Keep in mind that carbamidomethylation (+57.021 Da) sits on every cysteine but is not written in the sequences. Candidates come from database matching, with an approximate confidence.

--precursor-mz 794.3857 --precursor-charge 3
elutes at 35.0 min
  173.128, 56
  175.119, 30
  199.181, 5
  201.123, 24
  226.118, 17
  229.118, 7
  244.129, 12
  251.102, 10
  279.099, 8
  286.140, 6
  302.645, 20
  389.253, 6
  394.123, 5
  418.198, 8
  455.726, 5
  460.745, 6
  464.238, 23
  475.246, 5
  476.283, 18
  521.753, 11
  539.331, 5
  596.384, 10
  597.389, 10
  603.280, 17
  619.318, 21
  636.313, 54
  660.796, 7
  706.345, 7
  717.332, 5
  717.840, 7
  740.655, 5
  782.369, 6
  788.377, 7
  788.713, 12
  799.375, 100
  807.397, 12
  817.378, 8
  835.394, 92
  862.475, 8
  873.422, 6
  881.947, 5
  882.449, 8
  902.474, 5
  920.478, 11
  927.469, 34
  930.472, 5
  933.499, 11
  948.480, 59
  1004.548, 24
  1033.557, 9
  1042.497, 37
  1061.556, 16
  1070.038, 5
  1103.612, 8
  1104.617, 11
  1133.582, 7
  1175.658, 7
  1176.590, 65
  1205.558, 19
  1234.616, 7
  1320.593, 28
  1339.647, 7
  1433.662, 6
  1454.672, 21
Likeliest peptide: LSRFDSEILDYDKYCSTLR
How sure: near certain
Runners-up: none close
Mods: only the fixed ones
Share of listed intensity explained: 81%
Cleavages seen: 14 of 18
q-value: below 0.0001
Organism: Echinococcus multilocularis
Order taken from the database: L1-S2, R3-D5, T17-L18
Ion assignments:
| m/z | ion |
|---|---|
| 173.128 | a2 |
| 175.119 | y1 |
| 201.123 | b2 |
| 229.118 | internal LD |
| 244.129 | internal DK |
| 251.102 | internal DY-CO |
| 279.099 | internal DY |
| 389.253 | y3 |
| 394.123 | internal DYD |
| 418.198 | b7++ |
| 455.726 | y7-NH3++ |
| 464.238 | y7++ |
| 476.283 | y4 |
| 521.753 | y8++ |
| 603.280 | y9++ |
| 619.318 | b5 |
| 636.313 | y5 |
| 660.796 | y10++ |
| 706.345 | b6 |
| 717.332 | y11++ |
| 717.840 | y11++ isotope |
| 788.377 | precursor-H2O+++ |
| 788.713 | precursor-NH3+++ |
| 799.375 | y6 |
| 807.397 | a7 |
| 817.378 | b7-H2O |
| 835.394 | b7 |
| 873.422 | b14++ |
| 920.478 | a8 |
| 927.469 | y7 |
| 930.472 | b8-H2O |
| 948.480 | b8 |
| 1042.497 | y8 |
| 1061.556 | b9 |
| 1176.590 | b10 |
| 1205.558 | y9 |
| 1320.593 | y10 |
| 1339.647 | b11 |
| 1433.662 | y11 |
| 1454.672 | b12 |

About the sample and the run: The sample analysed here came from Echinococcus multilocularis. Conditions of this sample: material: metacestode vesicle tissue; method: nanoLC C18, Q Exactive, data-dependent label-free. The proteins were cleaved with trypsin. Fragmentation: HCD.